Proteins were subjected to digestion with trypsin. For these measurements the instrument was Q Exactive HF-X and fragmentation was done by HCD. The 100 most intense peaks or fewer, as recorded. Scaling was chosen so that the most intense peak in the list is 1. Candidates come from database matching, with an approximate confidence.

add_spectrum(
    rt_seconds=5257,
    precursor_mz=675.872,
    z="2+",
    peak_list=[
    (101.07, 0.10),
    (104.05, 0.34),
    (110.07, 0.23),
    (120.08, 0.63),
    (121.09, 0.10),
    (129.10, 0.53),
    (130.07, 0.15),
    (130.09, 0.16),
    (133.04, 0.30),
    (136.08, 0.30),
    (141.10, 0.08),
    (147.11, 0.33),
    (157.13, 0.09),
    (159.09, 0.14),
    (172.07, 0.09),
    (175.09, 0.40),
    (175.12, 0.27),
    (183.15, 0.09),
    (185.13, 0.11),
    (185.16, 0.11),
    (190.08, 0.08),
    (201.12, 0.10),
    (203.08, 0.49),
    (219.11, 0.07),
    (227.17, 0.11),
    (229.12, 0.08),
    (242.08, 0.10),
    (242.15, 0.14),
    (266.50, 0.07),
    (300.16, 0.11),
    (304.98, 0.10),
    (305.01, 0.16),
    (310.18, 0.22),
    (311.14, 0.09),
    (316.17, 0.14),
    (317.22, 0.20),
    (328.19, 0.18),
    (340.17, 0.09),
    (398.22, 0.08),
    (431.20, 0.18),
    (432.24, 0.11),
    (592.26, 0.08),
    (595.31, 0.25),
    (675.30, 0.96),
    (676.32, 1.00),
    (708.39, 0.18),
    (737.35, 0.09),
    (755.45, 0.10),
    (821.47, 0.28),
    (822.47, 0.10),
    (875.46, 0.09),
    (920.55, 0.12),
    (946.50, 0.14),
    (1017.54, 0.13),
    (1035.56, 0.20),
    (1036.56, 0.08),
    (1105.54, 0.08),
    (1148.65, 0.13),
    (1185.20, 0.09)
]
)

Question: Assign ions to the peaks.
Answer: 104.05 -> imm M | 129.10 -> y1-H2O | 130.09 -> y1-NH3 | 136.08 -> imm Y | 147.11 -> y1 | 157.13 -> internal AL-CO | 175.09 -> a2 | 185.13 -> internal AL | 201.12 -> internal LD-CO | 203.08 -> b2 | 227.17 -> internal LI | 229.12 -> internal LD | 300.16 -> internal ALD | 316.17 -> b3 | 317.22 -> y3 | 328.19 -> internal LDV | 431.20 -> b4 | 432.24 -> y4 | 595.31 -> y5 | 708.39 -> y6 | 821.47 -> y7 | 822.47 -> y7 iso1 | 920.55 -> y8 | 1017.54 -> y9-H2O | 1035.56 -> y9 | 1036.56 -> y9 iso1 | 1148.65 -> y10

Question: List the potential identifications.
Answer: MALDVLIYDGIK (prob. 99%)

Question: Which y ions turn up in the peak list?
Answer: y1, y3, y4, y5, y6, y7, y8, y9 and y10.

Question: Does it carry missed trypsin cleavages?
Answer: No missed sites.

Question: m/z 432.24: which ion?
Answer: At m/z 432.24 the ion is y4, which denotes the last 4 residues (DGIK), charge 1+.